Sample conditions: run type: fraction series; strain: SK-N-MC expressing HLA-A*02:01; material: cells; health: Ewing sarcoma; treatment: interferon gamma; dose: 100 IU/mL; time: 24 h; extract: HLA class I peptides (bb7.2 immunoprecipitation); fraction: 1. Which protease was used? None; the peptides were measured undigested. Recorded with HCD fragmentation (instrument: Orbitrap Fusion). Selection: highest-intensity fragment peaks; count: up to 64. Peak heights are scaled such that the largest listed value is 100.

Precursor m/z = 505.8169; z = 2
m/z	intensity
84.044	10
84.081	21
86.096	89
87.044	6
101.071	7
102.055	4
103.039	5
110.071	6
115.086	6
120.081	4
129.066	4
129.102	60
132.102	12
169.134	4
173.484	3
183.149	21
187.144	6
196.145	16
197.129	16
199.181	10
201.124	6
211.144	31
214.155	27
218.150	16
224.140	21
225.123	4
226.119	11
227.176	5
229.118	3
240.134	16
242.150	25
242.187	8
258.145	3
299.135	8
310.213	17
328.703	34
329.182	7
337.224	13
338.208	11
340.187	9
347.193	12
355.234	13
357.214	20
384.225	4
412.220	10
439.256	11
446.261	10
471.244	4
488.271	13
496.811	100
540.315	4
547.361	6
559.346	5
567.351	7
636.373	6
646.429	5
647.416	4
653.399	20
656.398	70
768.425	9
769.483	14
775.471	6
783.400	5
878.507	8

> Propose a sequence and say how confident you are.
QLIPLVEKA [confident]

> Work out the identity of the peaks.
218.15 (y2) | 347.19 (y3) | 446.26 (y4) | 559.35 (y5) | 656.40 (y6) | 328.70 (y6^2) | 769.48 (y7) | 242.15 (b2) | 355.23 (b3) | 201.12 (y2-17) | 329.18 (y3-18) | 224.14 (b2-18) | 225.12 (b2-17) | 337.22 (b3-18) | 338.21 (b3-17) | 547.36 (b5-18) | 646.43 (b6-18) | 647.42 (b6-17) | 775.47 (b7-18) | 101.07 (a1) | 214.16 (a2) | 496.81 (precursor-18^2) | 183.15 (internal IP-28) | 199.18 (internal LI-28) | 211.14 (internal IP) | 227.18 (internal LI) | 229.12 (internal VE) | 240.13 (internal EK-18) | 258.15 (internal EK) | 310.21 (internal PLV) | 439.26 (internal PLVE) | 567.35 (internal PLVEK) | 84.04 (E-18 immonium) | 84.08 (K-17 immonium) | 86.10 (L/I immonium) | 102.06 (E immonium)
Further peaks fit a co-eluting peptide: KLPSNLPQL [z=2] - 132.10 (y1) | 242.19 (b2) | 357.21 (y3) | 540.32 (b5) | 653.40 (b6) | 768.43 (y7) | 878.51 (b8)